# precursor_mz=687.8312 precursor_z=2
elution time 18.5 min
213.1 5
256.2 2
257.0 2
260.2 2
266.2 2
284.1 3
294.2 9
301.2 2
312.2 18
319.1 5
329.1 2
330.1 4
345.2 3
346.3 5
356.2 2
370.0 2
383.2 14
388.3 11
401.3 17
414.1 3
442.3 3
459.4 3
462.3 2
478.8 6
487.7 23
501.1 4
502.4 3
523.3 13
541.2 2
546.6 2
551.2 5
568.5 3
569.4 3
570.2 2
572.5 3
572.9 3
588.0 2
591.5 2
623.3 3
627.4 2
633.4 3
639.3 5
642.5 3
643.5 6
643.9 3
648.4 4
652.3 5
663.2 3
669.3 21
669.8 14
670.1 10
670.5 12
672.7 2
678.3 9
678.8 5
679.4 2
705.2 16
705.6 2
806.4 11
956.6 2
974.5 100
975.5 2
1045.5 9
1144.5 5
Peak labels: 213.1 = b2-H2O | 301.2 = y3-H2O | 312.2 = b3-H2O | 319.1 = y3 | 330.1 = b3 | 383.2 = b4-H2O | 401.3 = b4 | 487.7 = y11++ | 523.3 = y12++ | 541.2 = a6 | 551.2 = b6-H2O | 569.4 = b6 | 591.5 = y6 | 648.4 = y7 | 652.3 = b7-H2O | 705.2 = y8 | 806.4 = y9 | 956.6 = y11-H2O | 974.5 = y11 | 975.5 = y11 isotope | 1045.5 = y12 | 1144.5 = y13
Peptide: ETVAPATGGSNAGSR
ID confidence: 99%
PTMs: none; Elemental formula: C54H91N19O23; Calculated mass: 1373.6535 Da; Precursor error: -4.1 ppm; From protein: EF-hand domain-containing protein (AB1Y20_004680, A0AB34IX81); Position in protein: 341-355; Protein's organism: Prymnesium parvum; Observed mass: 1373.648 Da

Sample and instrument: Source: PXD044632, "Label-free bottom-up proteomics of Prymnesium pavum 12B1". Species: Prymnesium parvum. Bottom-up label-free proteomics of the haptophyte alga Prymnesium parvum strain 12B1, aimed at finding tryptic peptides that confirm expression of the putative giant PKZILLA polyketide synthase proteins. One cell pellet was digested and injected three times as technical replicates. Digested with trypsin. Which instrument and fragmentation? Orbitrap Fusion and CID. Fragment m/z values are accurate only to about 0.5.